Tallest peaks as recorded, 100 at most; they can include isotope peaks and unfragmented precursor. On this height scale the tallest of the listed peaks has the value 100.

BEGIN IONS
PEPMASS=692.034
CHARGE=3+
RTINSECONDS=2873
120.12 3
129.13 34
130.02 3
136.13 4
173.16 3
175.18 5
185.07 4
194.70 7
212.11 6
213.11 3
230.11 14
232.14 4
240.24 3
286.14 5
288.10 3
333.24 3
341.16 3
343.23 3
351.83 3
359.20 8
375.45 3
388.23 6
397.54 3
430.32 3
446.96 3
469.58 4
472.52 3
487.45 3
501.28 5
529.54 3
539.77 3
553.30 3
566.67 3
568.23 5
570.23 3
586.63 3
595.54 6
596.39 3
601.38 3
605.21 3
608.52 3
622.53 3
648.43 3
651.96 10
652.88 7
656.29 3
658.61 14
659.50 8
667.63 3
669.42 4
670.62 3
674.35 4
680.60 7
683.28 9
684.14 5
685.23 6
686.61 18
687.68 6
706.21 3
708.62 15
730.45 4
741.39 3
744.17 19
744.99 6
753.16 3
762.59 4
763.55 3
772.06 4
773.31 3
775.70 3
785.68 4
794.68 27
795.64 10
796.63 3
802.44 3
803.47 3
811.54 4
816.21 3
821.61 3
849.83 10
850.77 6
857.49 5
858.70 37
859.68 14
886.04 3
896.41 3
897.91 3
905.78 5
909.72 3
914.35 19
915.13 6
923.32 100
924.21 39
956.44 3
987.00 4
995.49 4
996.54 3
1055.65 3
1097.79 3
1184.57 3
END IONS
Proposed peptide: TKEQTALISALSEQADGRR
Probability: 99%
Modified residues: none
Molecular formula: C85H148N28O32
Intensity explained: 40%
Bonds covered: 9 of 18
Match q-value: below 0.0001
From protein: Uncharacterized protein (TGME49_220370, S8F8Q9)
Labelled peaks:
175.18  y(1)
230.11  b(2)
359.20  b(3)
388.23  y(3)
651.96  y(12) 2+
658.61  y(18) 3+
708.62  y(13) 2+
744.17  y(14) 2+
794.68  y(15) 2+
849.83  y(16)-H2O 2+ or y(16)-NH3 2+
858.70  y(16) 2+
914.35  y(17)-H2O 2+ or y(17)-NH3 2+
923.32  y(17) 2+

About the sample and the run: Sample: Toxoplasma gondii. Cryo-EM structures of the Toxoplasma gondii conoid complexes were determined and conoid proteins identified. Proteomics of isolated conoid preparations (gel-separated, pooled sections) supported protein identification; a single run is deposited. Digestion of the proteins employed trypsin. Data were collected on Orbitrap Eclipse. Fragment m/z values are accurate only to about 0.5.